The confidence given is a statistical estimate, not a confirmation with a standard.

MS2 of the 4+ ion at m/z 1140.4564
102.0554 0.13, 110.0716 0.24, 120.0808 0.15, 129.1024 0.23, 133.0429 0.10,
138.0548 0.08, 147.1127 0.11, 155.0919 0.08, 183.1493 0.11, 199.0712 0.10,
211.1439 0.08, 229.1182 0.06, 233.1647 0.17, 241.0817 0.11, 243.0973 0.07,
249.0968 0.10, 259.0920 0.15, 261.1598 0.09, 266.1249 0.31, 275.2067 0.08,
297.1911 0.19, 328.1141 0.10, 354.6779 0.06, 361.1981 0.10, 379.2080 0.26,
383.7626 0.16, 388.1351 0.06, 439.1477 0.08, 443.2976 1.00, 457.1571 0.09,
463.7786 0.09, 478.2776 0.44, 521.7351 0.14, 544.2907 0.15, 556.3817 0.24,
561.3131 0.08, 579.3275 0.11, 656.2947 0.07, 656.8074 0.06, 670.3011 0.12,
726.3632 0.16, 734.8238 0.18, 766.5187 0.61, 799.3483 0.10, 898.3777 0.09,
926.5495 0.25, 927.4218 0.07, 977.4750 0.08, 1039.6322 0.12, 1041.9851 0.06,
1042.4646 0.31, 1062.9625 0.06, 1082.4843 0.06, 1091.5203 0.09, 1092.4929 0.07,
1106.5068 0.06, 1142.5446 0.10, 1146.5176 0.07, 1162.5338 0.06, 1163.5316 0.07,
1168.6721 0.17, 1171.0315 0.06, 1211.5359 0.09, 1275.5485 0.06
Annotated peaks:
- y4, 443.2976
- y7, 766.5187
- b4, 478.2776
- b2, 266.1249
- b9, 1042.4646
- b3, 379.2080
- y8, 926.5495
- Imm-H, 110.0716
- y5, 556.3817
- y1-H2O, 129.1024
- int PAK, 297.1911
- b13-H3PO4(2+), 734.8238
- y10, 1168.6721
- b6, 726.3632
- y7(2+), 383.7626
- int EE, 259.0920
- b9(2+), 521.7351
- Imm-E, 102.0554
- b12-H3PO4(2+), 670.3011
- y9, 1039.6322
- int PI-CO, 183.1493
- b5, 579.3275
- y1, 147.1127
- int EE-H2O, 241.0817
- b14-H3PO4(2+), 799.3483
- b2-NH3, 249.0968
- b3-H2O, 361.1981
- Imm-C(cam), 133.0429
- y8(2+), 463.7786
- int PI, 211.1439
- y2, 275.2067
- b5-H2O, 561.3131
- y17-H3PO4(2+), 977.4750
- y20-H3PO4(2+), 1171.0315
- int EEE, 388.1351
- int EV, 229.1182
- b6-H2O(2+), 354.6779
- y21-H2O(2+), 1275.5485
Possible identities:
- HQIVTM[Oxidation]SNDVS[Phospho]EEES[Phospho]EEEEEDS[Phospho]DEEEVELC[Carbamidomethyl]PILPAKK (0.95)
PTMs: oxidation on M6, phosphorylation on S11, phosphorylation on S15, phosphorylation on S22 and carbamidomethylation on C30
Molecular formula: C177H283N44O86P3S2
Error: +4.1 ppm
Intensity explained: 76%
Bond coverage: 14 of 36
Protein match: Nucleoplasmin-3 (NPM3, O75607)
Residues: 137-173
Taxon: Homo sapiens
Order not shown by the fragments: H1-Q2, S7-D9, V10-V27, P31-I32, P34-A35

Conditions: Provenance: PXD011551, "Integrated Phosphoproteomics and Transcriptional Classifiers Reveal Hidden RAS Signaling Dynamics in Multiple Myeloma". Organism: Homo sapiens. The sample: health: multiple myeloma; strain: AMO-1; extract: phosphopeptide enrichment (Fe3+-IMAC). Proteins were cut into peptides with trypsin. The mass spectrometer used was Q Exactive Plus, with HCD as the fragmentation method.